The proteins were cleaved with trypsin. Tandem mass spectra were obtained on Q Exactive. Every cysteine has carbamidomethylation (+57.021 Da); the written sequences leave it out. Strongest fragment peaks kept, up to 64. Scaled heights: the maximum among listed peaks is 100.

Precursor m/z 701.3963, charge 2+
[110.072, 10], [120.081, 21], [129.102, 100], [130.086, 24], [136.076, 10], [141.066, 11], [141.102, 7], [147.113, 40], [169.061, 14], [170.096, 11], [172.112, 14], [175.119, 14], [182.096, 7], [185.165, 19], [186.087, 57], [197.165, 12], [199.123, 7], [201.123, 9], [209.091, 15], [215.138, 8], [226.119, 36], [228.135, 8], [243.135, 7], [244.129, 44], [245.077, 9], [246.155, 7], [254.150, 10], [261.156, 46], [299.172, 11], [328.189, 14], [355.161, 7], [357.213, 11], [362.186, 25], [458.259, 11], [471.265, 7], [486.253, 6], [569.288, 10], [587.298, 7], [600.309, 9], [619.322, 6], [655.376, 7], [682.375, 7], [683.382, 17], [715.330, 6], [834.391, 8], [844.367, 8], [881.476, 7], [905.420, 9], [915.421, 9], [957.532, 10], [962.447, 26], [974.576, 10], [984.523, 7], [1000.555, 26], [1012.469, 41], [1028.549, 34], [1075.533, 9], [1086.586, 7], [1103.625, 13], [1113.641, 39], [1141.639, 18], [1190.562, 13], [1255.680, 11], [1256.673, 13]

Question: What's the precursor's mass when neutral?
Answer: 1400.778 Da = 2 × (m/z − 1.00728).

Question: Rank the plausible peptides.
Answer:
- ANLEVRPTFINK (99%)

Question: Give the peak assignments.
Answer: immonium F (120.081); y1-H2O (129.102); y1-NH3 (130.086); y1 (147.113); b2-NH3 (169.061); b2 (186.087); y2-NH3 (244.129); y2 (261.156); b3 (299.172); y3-NH3 (357.213); b6 (683.382); b8 (881.476); y8 (974.576); a9 (1000.555); b9 (1028.549); y9-NH3 (1086.586); y9 (1103.625); a10 (1113.641); b10 (1141.639); b11 (1255.680); b11 13C (1256.673)

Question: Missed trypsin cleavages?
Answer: No missed cleavages.